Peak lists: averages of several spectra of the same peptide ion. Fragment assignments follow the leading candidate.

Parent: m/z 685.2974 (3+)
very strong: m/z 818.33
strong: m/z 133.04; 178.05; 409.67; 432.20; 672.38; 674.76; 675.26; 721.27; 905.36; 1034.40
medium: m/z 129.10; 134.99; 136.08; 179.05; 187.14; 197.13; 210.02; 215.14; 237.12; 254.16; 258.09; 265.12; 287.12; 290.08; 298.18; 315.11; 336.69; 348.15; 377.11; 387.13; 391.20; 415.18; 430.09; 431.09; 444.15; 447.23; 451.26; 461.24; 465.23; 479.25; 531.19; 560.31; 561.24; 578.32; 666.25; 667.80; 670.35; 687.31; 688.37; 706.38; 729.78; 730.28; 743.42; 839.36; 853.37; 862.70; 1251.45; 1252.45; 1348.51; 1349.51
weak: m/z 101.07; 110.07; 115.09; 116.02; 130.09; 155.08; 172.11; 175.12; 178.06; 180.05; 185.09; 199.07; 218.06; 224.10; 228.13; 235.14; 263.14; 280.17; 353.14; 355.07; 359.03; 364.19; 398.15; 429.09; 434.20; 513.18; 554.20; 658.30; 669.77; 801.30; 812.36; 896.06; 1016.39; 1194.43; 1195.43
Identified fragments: y_1 +C(cam) 179.05, y_3 +PR 432.20, y_4 +E 561.24, y_5 +C(cam) 721.27, y_6 +P 818.33, y_6²⁺ 409.67, y_7 +S 905.36, y_8 +E 1034.40, y_9 +C(cam) 1194.43, y_10 +G 1251.45, y_11 +P 1348.51, y_11²⁺ 674.76, b_2 +LT 215.14, b_4 +TY 479.25, b_5 +V 578.32, b_6 +Q 706.38, y_3-NH3 415.18, y_6-NH3 801.30, y_8-H2O 1016.39, y_12-H2O²⁺ 729.78, b_2-H2O 197.13, b_3-H2O 298.18, b_4-H2O 461.24, b_5-H2O 560.31, b_6-H2O 688.37, a_2 187.14, a_4 451.26, PG internal 155.08, SP internal 185.09, GC(cam) internal 218.06, VQ internal 228.13, YV-CO internal 235.14, TY-CO internal 237.12, PR internal 254.16, PC(cam) internal 258.09, YV internal 263.14, TY internal 265.12, C(cam)E internal 290.08, PGC(cam) internal 315.11, TYV internal 364.19, C(cam)ES internal 377.11, PC(cam)E internal 387.13, YVQ internal 391.20, PGC(cam)E internal 444.15, TTYV internal 465.23, PGC(cam)ES internal 531.19, Imm-Q 101.07, Imm-C(cam) 133.04, Imm-Y 136.08, y_1 isotope 180.05, y_11²⁺ isotope 675.26, y_9 isotope 1195.43, y_10 isotope 1252.45, y_11 isotope 1349.51
Rank 1: LTTYVQPGC(cam)ESPC(cam)EPRC(cam) (almost certain)
Mods: carbamidomethylation on C9, carbamidomethylation on C13 and carbamidomethylation on C17 | Elemental formula: C84H132N24O30S3 | Calculated monoisotopic mass: 2052.8703 Da | Intensity explained: 73% | From protein: Keratin-associated protein 3-1 (KRTAP3-1, Q9BYR8) | Protein's organism: Homo sapiens | Residues the ladder does not order: L1-T2, T3-Y4, P15-R16

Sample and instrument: The sample derives from Homo sapiens. Peptide fragmentation: HCD.